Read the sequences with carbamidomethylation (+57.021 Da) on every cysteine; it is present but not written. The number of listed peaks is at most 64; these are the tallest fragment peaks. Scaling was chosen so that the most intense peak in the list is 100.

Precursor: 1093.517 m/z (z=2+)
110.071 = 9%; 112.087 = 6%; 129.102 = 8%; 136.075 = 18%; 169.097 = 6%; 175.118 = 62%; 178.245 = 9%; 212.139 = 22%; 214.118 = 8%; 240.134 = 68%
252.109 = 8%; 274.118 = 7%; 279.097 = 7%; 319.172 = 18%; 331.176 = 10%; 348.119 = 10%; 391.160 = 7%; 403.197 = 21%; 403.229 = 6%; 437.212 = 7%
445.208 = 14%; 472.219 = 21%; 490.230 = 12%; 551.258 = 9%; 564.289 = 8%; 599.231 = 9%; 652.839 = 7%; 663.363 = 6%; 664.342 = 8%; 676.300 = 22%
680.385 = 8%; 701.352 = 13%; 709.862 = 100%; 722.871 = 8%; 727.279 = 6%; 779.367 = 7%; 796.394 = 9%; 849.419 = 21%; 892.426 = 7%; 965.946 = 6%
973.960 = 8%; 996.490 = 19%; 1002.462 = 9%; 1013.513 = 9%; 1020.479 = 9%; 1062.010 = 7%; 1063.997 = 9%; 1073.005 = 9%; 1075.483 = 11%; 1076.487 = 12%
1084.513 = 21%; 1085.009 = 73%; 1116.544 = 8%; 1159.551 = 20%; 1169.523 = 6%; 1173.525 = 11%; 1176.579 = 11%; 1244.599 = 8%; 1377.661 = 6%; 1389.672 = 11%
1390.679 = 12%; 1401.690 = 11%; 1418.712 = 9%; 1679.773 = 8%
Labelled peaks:
175.118  y1
680.385  y5
1013.513  y8
1176.579  y9
652.839  y10(2+)
1418.712  y11
709.862  y11(2+)
892.426  y14(2+)
973.960  y15(2+)
240.134  b2
403.197  b3
490.230  b4
1173.525  b9
564.289  y4-17
663.363  y5-17
849.419  y7-17
996.490  y8-17
1159.551  y9-17
1401.690  y11-17
701.352  y11-17(2+)
1679.773  y13-17
472.219  b4-18
212.139  a2
1084.513  parent-18(2+)
1085.009  parent-17(2+)
279.097  int(YD)
112.087  R-17 immonium
136.075  Y immonium
ID: [+26.0157]-VNYSYDNKYFGEVSYRR
Match confidence: 0.85
PTMs: an acetaldehyde adduct on the N-terminus
Theoretical neutral mass: 2185.0229 Da
Backbone bonds with an ion: 9 of 16

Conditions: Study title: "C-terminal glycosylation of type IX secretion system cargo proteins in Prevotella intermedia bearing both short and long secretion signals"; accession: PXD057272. The origin of the sample is Prevotella intermedia ATCC 25611 = DSM 20706. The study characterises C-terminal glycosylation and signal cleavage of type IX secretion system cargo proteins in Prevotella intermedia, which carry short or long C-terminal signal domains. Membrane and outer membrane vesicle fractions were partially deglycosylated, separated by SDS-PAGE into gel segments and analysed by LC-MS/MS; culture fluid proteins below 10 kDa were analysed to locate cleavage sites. Recorded for this sample: strain: ATCC 25611; medium: brain-heart infusion and tryptic soy broth with hemin, vitamin K and cysteine; time: 24 h growth. Proteins were digested with trypsin. Source instrument: Orbitrap Fusion Lumos.